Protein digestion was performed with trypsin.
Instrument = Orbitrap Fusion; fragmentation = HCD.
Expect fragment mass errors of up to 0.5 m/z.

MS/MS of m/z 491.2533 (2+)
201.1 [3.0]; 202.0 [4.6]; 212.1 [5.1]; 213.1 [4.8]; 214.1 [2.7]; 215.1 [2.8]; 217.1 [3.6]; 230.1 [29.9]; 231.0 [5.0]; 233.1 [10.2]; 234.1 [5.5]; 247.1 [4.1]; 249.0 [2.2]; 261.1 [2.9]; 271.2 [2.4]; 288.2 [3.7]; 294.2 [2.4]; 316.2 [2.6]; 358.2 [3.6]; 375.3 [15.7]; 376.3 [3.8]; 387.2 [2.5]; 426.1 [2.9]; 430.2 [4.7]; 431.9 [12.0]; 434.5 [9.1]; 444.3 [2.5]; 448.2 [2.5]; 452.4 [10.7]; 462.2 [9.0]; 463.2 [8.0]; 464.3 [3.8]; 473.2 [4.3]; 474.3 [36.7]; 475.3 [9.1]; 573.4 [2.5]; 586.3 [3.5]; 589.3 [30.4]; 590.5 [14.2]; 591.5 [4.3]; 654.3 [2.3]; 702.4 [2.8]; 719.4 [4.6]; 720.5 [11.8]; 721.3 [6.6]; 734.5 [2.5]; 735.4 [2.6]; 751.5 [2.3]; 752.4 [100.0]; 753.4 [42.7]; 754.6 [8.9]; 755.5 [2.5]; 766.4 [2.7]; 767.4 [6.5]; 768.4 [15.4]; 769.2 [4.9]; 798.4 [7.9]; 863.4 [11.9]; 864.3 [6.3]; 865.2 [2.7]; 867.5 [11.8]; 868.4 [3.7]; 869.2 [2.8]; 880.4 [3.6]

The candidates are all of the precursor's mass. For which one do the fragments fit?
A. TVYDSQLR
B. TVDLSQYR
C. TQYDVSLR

Candidate C. Series b and y, matched ions: 3 for A, 3 for B and 7 for C.

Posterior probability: 0.99
Peaks accounted for: b2-H2O at 212.1 | b2 at 230.1 | y2-NH3 at 271.2 | y2 at 288.2 | y3-NH3 at 358.2 | y3 at 375.3 | y3 M+1 at 376.3 | y7-H2O++ at 431.9 | y4 at 474.3 | y4 M+1 at 475.3 | y5 at 589.3 | y5 M+1 at 590.5 | y6-NH3 at 735.4 | y6 at 752.4 | y6 M+1 at 753.4 | y7-NH3 at 863.4 | y7-NH3 M+1 at 864.3 | y7 at 880.4